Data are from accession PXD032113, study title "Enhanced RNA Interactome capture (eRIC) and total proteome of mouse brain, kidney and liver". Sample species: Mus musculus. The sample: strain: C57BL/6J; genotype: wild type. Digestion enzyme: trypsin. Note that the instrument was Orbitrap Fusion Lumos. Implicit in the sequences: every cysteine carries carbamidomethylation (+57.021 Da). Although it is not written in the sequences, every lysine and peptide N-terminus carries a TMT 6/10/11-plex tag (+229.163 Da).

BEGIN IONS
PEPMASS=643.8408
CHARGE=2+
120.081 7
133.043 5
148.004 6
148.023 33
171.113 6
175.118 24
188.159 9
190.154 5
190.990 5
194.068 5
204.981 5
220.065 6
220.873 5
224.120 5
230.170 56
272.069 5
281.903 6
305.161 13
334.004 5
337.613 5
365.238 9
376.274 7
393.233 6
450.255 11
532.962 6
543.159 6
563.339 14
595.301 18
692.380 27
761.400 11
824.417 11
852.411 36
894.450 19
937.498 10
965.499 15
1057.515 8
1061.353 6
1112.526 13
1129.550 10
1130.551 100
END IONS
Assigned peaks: 175.118 (y1) | 595.301 (y4) | 894.450 (y7) | 393.233 (b1) | 450.255 (b2) | 563.339 (b3) | 692.380 (b4) | 852.411 (b5) | 965.499 (b6) | 305.161 (y2-NH3) | 365.238 (a1) | 824.417 (a5) | 937.498 (a6) | 120.081 (immonium F) | 133.043 (immonium C(cam)) | 230.170 (cleaved tag)
Match: YGLECLFR
Probability correct: 99%
Elemental formula: C56[13C]4H92N13[15N]O15S
Calculated monoisotopic mass: 1285.6692 Da
Share of listed intensity explained: 51%
Observed mass: 1285.667 Da
Residues the ladder does not order: none